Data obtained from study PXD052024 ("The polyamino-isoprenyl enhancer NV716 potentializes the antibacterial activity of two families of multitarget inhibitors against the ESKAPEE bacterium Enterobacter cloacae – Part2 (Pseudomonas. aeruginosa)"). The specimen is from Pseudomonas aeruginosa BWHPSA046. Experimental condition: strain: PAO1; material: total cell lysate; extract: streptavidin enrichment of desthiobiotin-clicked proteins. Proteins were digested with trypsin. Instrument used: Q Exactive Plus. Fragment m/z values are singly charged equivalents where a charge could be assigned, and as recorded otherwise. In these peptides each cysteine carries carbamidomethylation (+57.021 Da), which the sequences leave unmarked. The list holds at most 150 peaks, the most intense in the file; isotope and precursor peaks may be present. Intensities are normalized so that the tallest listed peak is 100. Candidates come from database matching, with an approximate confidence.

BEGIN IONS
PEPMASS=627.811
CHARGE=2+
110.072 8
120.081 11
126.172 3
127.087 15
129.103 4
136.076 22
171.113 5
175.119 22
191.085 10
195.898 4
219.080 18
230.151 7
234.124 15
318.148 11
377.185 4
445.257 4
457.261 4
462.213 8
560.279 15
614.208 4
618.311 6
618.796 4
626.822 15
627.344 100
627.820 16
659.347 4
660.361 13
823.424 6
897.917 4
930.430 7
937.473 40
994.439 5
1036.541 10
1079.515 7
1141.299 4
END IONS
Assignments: 937.473 y8 | 175.119 y1 | 136.076 Y immonium | 219.080 b2 | 660.361 y6 | 318.148 b3 | 191.085 a2 | 1036.541 y9 | 823.424 y7 | 171.113 int AV | 618.796 prec-H2O^2+ | 377.185 int VNY
Best candidate: M[Oxidation]AVNYGLDTVR (near certain)
Modifications: oxidation on M1
Chemical formula: C53H87N15O18S
Intensity explained: 38%
Bonds covered: 5 of 10
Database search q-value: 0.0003
Measured neutral mass: 1253.607 Da
Stretches of unproven order: M1-A2, G6-V10